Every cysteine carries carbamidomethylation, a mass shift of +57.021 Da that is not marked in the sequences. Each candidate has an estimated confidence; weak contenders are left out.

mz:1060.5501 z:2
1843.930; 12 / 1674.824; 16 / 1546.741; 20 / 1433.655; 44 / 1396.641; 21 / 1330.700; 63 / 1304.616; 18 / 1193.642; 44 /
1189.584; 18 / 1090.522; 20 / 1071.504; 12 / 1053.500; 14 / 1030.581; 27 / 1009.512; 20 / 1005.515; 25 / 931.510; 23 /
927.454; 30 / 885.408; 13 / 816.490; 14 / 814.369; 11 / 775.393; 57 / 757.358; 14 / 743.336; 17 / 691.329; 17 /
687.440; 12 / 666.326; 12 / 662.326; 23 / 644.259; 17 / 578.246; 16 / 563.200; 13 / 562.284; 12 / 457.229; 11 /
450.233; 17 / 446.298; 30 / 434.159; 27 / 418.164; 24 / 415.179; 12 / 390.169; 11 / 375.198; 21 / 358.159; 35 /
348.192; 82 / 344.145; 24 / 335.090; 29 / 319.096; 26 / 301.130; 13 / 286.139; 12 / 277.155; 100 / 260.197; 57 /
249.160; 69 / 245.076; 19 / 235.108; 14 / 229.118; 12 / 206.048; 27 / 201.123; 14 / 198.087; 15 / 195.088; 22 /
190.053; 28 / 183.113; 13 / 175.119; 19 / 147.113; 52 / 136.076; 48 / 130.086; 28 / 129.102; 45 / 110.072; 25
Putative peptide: IYAVDEVHYVDELQSVLK
Match confidence: very strong
Theoretical neutral mass: 2119.0837 Da
Error: +0.9 ppm
Intensity explained: 65%
Backbone bonds with an ion: 14 of 17
Order not shown by the fragments: I1-Y2, V4-D5, S15-V16
Peaks accounted for: 110.072 -> immonium H; 129.102 -> y_1-H2O+; 130.086 -> y_1-NH3+; 136.076 -> immonium Y; 147.113 -> y_1+; 201.123 -> int. EV-CO; 229.118 -> int. EV; 235.108 -> int. YA; 245.076 -> int. DE; 249.160 -> a_2+; 260.197 -> y_2+; 277.155 -> b_2+; 286.139 -> int. AVD; 301.130 -> int. HY; 344.145 -> int. VDE; 348.192 -> b_3+; 358.159 -> int. DEL; 415.179 -> int. AVDE; 446.298 -> y_4+; 457.229 -> int. VDEL; 562.284 -> b_5+; 687.440 -> y_6+; 691.329 -> b_6+; 816.490 -> y_7+; 927.454 -> b_8+; 931.510 -> y_8+; 1030.581 -> y_9+; 1090.522 -> b_9+; 1189.584 -> b_10+; 1193.642 -> y_10+; 1304.616 -> b_11+; 1330.700 -> y_11+; 1433.655 -> b_12+; 1546.741 -> b_13+; 1843.930 -> y_16+

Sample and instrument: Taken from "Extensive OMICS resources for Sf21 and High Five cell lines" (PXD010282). The study's record names Spodoptera frugiperda and Trichoplusia ni. Conditions of this sample: strain: Sf21; material: cells; extract: tryptic peptides, high pH reversed-phase prefractionated; method: MaxQuant Andromeda peak list, HCD FTMS. The digest was prepared with trypsin. Charge deconvolution was applied to those fragments whose charge was readable.